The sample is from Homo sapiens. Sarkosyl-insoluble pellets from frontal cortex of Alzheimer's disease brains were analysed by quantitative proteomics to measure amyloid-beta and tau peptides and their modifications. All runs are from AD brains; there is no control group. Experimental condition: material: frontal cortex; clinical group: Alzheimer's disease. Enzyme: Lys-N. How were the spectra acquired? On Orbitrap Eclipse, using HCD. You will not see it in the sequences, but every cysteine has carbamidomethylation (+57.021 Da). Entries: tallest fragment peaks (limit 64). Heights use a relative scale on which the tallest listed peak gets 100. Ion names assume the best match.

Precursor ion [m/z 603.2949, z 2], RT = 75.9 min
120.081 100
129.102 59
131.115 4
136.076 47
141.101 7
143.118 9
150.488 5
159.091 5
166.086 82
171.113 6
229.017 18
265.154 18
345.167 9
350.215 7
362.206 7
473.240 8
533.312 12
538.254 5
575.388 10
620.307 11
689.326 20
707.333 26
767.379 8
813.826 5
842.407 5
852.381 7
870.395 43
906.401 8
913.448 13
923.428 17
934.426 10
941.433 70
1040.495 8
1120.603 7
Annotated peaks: 166.086 -> y1, 265.154 -> y2, 473.240 -> b4, 620.307 -> b5, 707.333 -> b6, 870.395 -> b7, 941.433 -> b8, 1040.495 -> b9, 689.326 -> b6-H2O, 345.167 -> b6-H2O 2+, 852.381 -> b7-H2O, 923.428 -> b8-H2O, 842.407 -> a7, 143.118 -> int. AV-CO, 171.113 -> int. AV, 120.081 -> F immonium, 136.076 -> Y immonium
Best hit: KDTQFSYAVF
Certainty: 0.99
Lower-ranked matches: none found
Mods: none | Matched intensity: 72% | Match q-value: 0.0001 | Protein: Immunoglobulin superfamily member 8 (IGSF8, Q969P0) | Protein positions: 82-91 | Measured neutral mass: 1204.575 Da | Order taken from the database: K1-Q4